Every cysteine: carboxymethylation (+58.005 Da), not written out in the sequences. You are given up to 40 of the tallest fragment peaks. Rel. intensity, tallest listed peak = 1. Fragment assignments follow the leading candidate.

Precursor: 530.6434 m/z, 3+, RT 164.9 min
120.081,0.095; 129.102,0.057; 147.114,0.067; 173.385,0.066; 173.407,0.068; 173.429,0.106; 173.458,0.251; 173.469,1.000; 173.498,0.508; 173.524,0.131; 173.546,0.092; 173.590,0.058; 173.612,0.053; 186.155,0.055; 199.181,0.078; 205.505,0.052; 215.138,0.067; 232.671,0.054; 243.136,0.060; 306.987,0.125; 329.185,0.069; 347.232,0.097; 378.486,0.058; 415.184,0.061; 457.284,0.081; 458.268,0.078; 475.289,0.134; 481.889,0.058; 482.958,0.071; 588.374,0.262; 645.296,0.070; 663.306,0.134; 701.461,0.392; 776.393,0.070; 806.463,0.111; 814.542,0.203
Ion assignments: {"147.114": "y(1)", "347.232": "y(3)", "475.289": "y(4)", "588.374": "y(5)", "701.461": "y(6)", "814.542": "y(7)", "243.136": "b(2)", "415.184": "b(4)", "663.306": "b(6)", "776.393": "b(7)", "129.102": "y(1)-H2O", "457.284": "y(4)-H2O", "458.268": "y(4)-NH3", "645.296": "b(6)-H2O", "215.138": "a(2)", "329.185": "int. IQS", "120.081": "immonium F"}
Proposed peptide: LEGDTFLLLIQSLK
P(correct): 0.99
Molecular formula: C74H124N16O22
Calculated mass: 1588.9076 Da
Precursor error: +0.5 ppm
Explained intensity: 40%
Bond coverage: 9 of 13
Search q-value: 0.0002
From protein: Sperm-associated antigen 1 (SPAG1, Q07617)
Protein's organism: Homo sapiens
Measured neutral mass: 1588.908 Da
Residues the ladder does not order: L1-E2, G3-D4, T5-F6, S12-L13

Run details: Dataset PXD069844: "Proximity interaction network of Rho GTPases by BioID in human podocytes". Organism(s): Homo sapiens. The proteins were cleaved with trypsin. Acquisition was done on Orbitrap Fusion.